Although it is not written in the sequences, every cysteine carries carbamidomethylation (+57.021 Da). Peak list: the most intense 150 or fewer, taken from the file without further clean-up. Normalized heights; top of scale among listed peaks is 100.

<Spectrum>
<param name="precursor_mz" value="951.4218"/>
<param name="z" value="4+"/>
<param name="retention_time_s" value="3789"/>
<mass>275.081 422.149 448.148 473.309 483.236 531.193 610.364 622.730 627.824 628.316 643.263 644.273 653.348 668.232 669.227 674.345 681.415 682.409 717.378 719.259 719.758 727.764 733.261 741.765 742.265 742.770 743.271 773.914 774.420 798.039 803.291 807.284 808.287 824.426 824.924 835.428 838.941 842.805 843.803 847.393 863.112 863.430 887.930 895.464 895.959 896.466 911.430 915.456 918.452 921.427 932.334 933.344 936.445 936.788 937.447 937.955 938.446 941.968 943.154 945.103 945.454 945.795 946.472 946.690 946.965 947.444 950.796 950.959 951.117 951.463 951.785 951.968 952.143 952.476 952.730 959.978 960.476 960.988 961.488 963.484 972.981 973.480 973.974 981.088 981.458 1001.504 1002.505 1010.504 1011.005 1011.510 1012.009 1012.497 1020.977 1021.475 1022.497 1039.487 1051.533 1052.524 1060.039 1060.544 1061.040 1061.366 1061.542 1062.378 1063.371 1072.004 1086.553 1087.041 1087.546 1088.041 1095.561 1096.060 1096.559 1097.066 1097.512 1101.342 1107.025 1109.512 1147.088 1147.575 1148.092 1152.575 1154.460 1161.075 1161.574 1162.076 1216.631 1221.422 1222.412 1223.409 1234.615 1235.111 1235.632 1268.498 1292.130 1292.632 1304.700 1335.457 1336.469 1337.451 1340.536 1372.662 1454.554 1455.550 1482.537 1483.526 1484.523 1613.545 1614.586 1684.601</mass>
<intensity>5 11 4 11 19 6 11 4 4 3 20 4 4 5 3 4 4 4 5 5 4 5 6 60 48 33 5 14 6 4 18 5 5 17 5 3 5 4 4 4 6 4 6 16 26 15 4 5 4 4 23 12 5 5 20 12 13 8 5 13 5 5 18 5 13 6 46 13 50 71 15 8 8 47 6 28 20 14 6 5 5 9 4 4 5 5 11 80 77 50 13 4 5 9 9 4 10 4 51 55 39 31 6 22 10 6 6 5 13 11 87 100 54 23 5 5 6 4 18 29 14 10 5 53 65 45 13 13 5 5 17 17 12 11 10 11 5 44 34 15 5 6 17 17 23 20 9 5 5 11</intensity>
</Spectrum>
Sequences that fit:
- RYYCCEECNFMAVTENELECHRGIAHGAVVK	99%
Mods: only the fixed ones
Measured neutral mass: 3801.658 Da
Residues the ladder does not order: R1-Y3, N16-E17, C20-I24, G27-K31
Assignments: 1096.06 -> y20++ isotope; 1095.56 -> y20++; 1010.50 -> y18++; 1011.01 -> y18++ isotope; 1161.57 -> y21++ isotope; 741.77 -> b10++; 1060.54 -> y19++ isotope; 1096.56 -> y20++ 2nd isotope; 1161.08 -> y21++; 1060.04 -> y19++; 1011.51 -> y18++ 2nd isotope; 742.27 -> b10++ isotope; 1162.08 -> y21++ 2nd isotope; 1335.46 -> b9; 1061.04 -> y19++ 2nd isotope; 1336.47 -> b9 isotope; 742.77 -> b10++ 2nd isotope; 959.98 -> y17++; 895.96 -> y16++ isotope; 1097.07 -> y20++ 3rd isotope; 932.33 -> b6; 1482.54 -> b10; 960.48 -> y17++ isotope; 643.26 -> b4; 483.24 -> b3; 803.29 -> b5; 1234.62 -> y22++; 1235.11 -> y22++ isotope; 895.46 -> y16++; 896.47 -> y16++ 2nd isotope; 773.91 -> y14++; 1012.01 -> y18++ 3rd isotope; 1087.55 -> y20-NH3++ isotope; 1221.42 -> b8; 933.34 -> b6 isotope; 1684.60 -> b12; 1088.04 -> y20-NH3++ 2nd isotope; 473.31 -> y5; 422.15 -> CNF internal; 610.36 -> y6; 1152.58 -> y21-NH3++; 1051.53 -> y19-NH3++; 1061.54 -> y19++ 3rd isotope; 733.26 -> b10-NH3++; 1086.55 -> y20-H2O++; 531.19 -> b7++; 774.42 -> y14++ isotope; 717.38 -> y13++; 807.28 -> b11++; 1087.04 -> y20-NH3++; 275.08 -> CN internal; 668.23 -> b9++; 1001.50 -> y18-H2O++; 1304.70 -> y12; 743.27 -> b10++ 3rd isotope; 1613.55 -> b11; 681.42 -> y7; 842.81 -> b12++

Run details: Species: Homo sapiens. Sample details: strain: U2OS; treatment: hydroxyurea; time: 24 h; extract: His10-SUMO-2 conjugate purification (denaturing). The protein sample was treated with trypsin for digestion. MS2 fragmentation method: HCD.